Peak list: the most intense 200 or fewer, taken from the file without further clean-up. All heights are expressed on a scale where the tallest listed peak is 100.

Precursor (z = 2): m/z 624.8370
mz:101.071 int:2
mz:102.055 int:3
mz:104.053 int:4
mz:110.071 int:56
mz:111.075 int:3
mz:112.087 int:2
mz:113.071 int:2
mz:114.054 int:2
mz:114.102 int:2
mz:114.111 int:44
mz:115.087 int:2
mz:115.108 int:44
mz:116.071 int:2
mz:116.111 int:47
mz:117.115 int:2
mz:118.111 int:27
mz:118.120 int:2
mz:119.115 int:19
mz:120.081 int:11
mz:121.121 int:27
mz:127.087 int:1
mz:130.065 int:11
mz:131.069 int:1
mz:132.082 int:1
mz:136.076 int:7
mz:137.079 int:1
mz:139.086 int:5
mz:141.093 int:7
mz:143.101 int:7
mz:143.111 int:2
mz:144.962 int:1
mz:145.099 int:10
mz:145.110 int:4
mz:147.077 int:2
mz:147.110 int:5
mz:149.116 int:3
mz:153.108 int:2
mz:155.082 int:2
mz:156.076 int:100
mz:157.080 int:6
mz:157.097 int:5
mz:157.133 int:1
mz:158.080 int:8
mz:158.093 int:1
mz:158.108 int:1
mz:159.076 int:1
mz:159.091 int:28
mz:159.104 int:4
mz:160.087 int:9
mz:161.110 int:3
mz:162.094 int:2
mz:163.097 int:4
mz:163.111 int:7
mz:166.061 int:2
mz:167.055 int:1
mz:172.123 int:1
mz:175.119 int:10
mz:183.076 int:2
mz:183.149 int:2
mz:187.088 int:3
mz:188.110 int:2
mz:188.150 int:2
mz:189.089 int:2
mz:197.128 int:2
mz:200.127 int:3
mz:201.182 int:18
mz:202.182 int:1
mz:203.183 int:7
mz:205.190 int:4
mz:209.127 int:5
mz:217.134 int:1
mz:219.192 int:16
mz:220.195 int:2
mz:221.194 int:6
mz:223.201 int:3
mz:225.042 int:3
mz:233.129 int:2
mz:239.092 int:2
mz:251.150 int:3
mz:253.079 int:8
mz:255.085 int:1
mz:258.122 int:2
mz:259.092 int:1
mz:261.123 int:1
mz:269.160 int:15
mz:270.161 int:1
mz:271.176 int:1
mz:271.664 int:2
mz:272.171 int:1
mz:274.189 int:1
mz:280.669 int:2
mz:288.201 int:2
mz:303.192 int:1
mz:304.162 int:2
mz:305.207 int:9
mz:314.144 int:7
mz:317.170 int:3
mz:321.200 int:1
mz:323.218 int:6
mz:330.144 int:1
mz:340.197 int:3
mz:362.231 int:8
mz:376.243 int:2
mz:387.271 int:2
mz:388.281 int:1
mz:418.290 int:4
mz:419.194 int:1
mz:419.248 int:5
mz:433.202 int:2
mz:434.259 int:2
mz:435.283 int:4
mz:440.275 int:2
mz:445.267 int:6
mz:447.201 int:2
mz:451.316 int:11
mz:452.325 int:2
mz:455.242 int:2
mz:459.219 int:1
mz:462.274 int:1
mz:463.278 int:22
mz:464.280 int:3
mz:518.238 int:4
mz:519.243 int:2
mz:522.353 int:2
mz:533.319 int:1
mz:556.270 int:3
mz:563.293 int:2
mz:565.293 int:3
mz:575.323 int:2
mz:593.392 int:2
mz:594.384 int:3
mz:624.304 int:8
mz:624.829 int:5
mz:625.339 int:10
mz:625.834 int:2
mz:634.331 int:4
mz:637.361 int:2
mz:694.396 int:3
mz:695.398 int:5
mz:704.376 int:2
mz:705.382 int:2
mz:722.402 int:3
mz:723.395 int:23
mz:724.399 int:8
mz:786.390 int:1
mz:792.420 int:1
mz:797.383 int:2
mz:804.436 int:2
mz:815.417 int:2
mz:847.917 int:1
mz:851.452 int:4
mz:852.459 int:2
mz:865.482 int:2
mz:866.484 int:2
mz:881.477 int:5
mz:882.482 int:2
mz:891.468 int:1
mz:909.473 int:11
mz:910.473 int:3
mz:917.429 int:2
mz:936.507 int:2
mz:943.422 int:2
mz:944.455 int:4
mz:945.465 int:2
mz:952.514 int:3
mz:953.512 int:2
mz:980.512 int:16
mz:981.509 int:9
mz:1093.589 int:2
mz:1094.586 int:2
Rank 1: (itraq8)-GTPYWAIH
Confidence: 0.98
PTMs: an iTRAQ 8-plex tag on the N-terminus
Formula: C53[13C]7H85N14[15N]O14
Calculated monoisotopic mass: 1247.6606 Da
Error: -0.9 ppm
Share of listed intensity explained: 59%
Cleavages seen: 6 of 7
Peptide ends: one end was not made by the enzyme
Fragment assignments: 156.08 (y1+) | 269.16 (y2+) | 340.20 (y3+) | 786.39 (y6+) | 362.23 (b1+) | 463.28 (b2+) | 723.40 (b4+) | 909.47 (b5+) | 980.51 (b6+) | 1093.59 (b7+) | 251.15 (y2-H2O+) | 445.27 (b2-H2O+) | 705.38 (b4-H2O+) | 891.47 (b5-H2O+) | 435.28 (a2+) | 695.40 (a4+) | 881.48 (a5+) | 952.51 (a6+) | 233.13 (int PY-CO) | 258.12 (int WA) | 261.12 (int PY) | 447.20 (int PYW) | 518.24 (int PYWA) | 110.07 (H immonium) | 136.08 (Y immonium) | 159.09 (W immonium) | 114.10 (reporter ion) | 114.11 (reporter ion) | 115.11 (reporter ion) | 116.11 (reporter ion) | 117.12 (reporter ion) | 118.11 (reporter ion) | 118.12 (reporter ion) | 119.12 (reporter ion) | 121.12 (reporter ion) | 111.08 (H immonium iso1) | 137.08 (Y immonium iso1) | 157.08 (y1+ iso1) | 270.16 (y2+ iso1) | 464.28 (b2+ iso1) | 519.24 (int PYWA iso1) | 724.40 (b4+ iso1) | 882.48 (a5+ iso1) | 910.47 (b5+ iso1) | 953.51 (a6+ iso1) | 981.51 (b6+ iso1) | 1094.59 (b7+ iso1)

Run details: The specimen is from Penaeus vannamei. Conditions of this sample: material: hepatopancreas; treatment: white spot syndrome virus infection; time: 12 h post infection. Digestion: trypsin. Instrument = Q Exactive HF.